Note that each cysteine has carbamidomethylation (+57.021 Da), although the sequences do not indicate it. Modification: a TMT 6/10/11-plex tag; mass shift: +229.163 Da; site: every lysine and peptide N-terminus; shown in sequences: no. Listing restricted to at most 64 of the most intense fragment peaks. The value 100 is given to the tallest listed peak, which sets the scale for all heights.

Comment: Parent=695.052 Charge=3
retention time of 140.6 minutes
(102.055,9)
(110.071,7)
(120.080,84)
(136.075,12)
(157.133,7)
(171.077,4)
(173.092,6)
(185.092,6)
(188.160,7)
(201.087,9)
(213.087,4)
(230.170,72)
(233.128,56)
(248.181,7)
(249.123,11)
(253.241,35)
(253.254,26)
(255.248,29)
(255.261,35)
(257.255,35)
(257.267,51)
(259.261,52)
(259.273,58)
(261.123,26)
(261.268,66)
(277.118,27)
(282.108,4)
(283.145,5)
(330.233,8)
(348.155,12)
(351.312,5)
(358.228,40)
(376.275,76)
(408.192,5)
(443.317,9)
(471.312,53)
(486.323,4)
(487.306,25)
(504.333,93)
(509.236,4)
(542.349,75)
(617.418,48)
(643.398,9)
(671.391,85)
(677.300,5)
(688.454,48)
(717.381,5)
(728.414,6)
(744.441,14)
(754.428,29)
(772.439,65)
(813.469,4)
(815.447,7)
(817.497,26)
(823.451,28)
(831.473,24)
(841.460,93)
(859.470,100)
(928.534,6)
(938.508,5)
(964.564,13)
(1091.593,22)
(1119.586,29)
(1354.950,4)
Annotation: {"y1 +K": 376.275, "y2 +Q": 504.333, "y3 +L": 617.418, "y4 +A": 688.454, "y5 +E": 817.497, "y6 +F": 964.564, "b1 +Q": 358.228, "b2 +L": 471.312, "b3 +A": 542.349, "b4 +E": 671.391, "b5 +T": 772.439, "b6 +S": 859.470, "b8 +PY": 1119.586, "y2-H2O": 486.323, "y2-NH3": 487.306, "b5-H2O": 754.428, "b6-H2O": 841.460, "b7-H2O": 938.508, "a1": 330.233, "a2": 443.317, "a4": 643.398, "a5": 744.441, "a6": 831.473, "a8": 1091.593, "int. AE-CO": 173.092, "int. SP": 185.092, "int. AE": 201.087, "int. PY-CO": 233.128, "int. FE-CO": 249.123, "int. PY": 261.123, "int. FE": 277.118, "int. SPY": 348.155, "int. PYF": 408.192, "Imm-E": 102.055, "Imm-F": 120.080, "Imm-Y": 136.075, "whole tag": 230.170}
Ranked matches:
  QLAETSPYFEALQK (99%)
Modifications: only the fixed ones
Formula: C90[13C]8H153N19[15N]2O28
Theoretical neutral mass: 2082.1403 Da
Matched intensity: 72%
Backbone bonds with an ion: 12 of 13
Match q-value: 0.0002
Neutral mass: 2082.134 Da

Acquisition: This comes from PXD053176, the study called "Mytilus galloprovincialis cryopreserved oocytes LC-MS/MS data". Sampled organism(s): Mytilus galloprovincialis. Sample details: material: oocytes; multiplexed conditions: seawater control, DMSO 1.5 M, ethylene glycol 1.5 M, each cryoprotectant with flash freezing or monitored slow freezing; fraction: 5. The enzyme used for digestion was trypsin. Data were collected on LTQ Orbitrap Elite.